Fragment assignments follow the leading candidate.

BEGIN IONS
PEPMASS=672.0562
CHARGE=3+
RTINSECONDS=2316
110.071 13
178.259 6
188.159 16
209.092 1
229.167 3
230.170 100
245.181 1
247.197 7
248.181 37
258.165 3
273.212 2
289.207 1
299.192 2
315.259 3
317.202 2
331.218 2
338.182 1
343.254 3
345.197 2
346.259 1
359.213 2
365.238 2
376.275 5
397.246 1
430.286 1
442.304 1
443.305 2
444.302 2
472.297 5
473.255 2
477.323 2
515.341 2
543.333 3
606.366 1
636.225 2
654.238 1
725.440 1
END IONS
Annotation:
230.170,tag ion
315.259,a1
343.254,b1
376.275,y1
444.302,a2
472.297,b2
477.323,y2
515.341,a3
543.333,b3
606.366,y3
725.440,b5-H3PO4
Interpretation: [TMT6plex]-LEALS[Phospho]VK[TMT6plex]EETK[TMT6plex]
Reliability: 0.90
Mods: a TMT 6/10/11-plex tag on the N-terminus, phosphorylation on S5, a TMT 6/10/11-plex tag on K7 and a TMT 6/10/11-plex tag on K11; Molecular formula: C78[13C]12H156N16[15N]3O29P; Matched intensity: 53%; Cleavages seen: 6 of 10; Species: Homo sapiens; Measured neutral mass: 2013.147 Da; Stretches of unproven order: L4-E8

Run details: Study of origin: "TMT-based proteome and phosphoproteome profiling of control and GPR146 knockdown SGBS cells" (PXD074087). The sample is from Homo sapiens. Sample details: strain: SGBS; material: preadipocyte cells; extract: TiO2-enriched phosphopeptides; multiplexed conditions: control and GPR146 knockdown, 3 replicates each. Peptides were generated by digestion with trypsin. The mass spectrometer used was Orbitrap Fusion Lumos, with HCD as the fragmentation method.